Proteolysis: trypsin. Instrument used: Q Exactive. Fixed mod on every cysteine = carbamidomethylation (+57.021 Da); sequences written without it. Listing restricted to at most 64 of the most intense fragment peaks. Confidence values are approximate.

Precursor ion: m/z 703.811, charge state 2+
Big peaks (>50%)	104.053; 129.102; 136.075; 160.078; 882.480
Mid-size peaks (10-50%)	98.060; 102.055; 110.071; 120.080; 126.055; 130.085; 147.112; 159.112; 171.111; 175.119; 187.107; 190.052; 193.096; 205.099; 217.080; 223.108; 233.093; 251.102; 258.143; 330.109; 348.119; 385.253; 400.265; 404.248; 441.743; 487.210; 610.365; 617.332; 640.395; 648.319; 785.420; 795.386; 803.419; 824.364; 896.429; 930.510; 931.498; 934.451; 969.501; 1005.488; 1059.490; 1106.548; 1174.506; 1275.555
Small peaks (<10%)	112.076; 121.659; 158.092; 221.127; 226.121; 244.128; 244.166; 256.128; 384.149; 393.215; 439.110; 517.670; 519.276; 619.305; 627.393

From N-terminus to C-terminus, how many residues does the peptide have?
11 residues long.

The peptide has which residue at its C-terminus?
That is lysine (K).

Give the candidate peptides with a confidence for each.
MTDYTFEDKEK, probability 99%

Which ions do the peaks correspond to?
mz,ion
147.112,y1 +K
404.248,y3 +KE
519.276,y4 +D
648.319,y5 +E
795.386,y6 +F
896.429,y7 +T
1059.490,y8 +Y
1174.506,y9 +D
1275.555,y10 +T
233.093,b2 +MT
348.119,b3 +D
129.102,y1-H2O
130.085,y1-NH3
258.143,y2-H2O
330.109,b3-H2O
205.099,a2
102.055,imm E
104.053,imm M
120.080,imm F
136.075,imm Y